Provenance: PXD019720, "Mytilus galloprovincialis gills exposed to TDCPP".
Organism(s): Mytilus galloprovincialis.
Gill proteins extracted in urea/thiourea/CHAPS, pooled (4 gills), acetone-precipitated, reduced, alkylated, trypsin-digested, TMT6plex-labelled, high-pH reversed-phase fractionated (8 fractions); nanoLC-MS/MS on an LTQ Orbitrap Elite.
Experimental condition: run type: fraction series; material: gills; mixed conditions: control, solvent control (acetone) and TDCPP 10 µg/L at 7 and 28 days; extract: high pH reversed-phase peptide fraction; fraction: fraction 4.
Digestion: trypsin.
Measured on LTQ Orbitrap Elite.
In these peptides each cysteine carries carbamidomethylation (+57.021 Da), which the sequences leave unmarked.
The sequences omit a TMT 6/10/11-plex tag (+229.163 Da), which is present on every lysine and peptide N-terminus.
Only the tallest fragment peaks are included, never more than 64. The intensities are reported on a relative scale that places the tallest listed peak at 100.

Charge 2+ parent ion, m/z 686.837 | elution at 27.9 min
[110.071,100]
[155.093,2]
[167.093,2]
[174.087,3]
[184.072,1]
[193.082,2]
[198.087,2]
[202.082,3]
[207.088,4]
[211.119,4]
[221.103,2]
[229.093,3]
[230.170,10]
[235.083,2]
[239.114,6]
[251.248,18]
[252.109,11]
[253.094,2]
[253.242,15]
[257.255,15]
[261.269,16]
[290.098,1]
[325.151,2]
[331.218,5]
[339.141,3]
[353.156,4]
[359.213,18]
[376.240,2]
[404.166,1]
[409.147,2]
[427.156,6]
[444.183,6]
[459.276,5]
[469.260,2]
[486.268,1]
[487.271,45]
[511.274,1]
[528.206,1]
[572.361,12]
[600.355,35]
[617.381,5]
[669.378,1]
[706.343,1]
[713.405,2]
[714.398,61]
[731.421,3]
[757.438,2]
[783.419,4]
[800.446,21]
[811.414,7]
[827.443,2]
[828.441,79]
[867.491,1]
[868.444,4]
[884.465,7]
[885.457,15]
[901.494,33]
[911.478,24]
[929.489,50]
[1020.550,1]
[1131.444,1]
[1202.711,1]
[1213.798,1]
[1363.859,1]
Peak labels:
mz,ion
193.08,y2 +SS
444.18,y4 +HN
359.21,b1 +E
487.27,b2 +Q
600.36,b3 +L
714.40,b4 +N
828.44,b5 +N
929.49,b6 +T
290.10,y3-NH3
427.16,y4-NH3
528.21,y5-NH3
469.26,b2-H2O
811.41,b5-NH3
911.48,b6-H2O
331.22,a1
459.28,a2
572.36,a3
800.45,a5
901.49,a6
174.09,internal NS-CO
184.07,internal NS-H2O
202.08,internal NS
211.12,internal TH-CO
221.10,internal TH-H2O
229.09,internal NN
239.11,internal TH
252.11,internal HN
339.14,internal HNS
353.16,internal NTH
110.07,imm H
230.17,cleaved tag
Call: EQLNNTHNSS - 99%
Chemical formula: C52[13C]4H90N17[15N]O22
Calculated mass: 1371.6582 Da
Explained intensity: 80%
Bonds covered: 7 of 9
Taxon: Mytilus galloprovincialis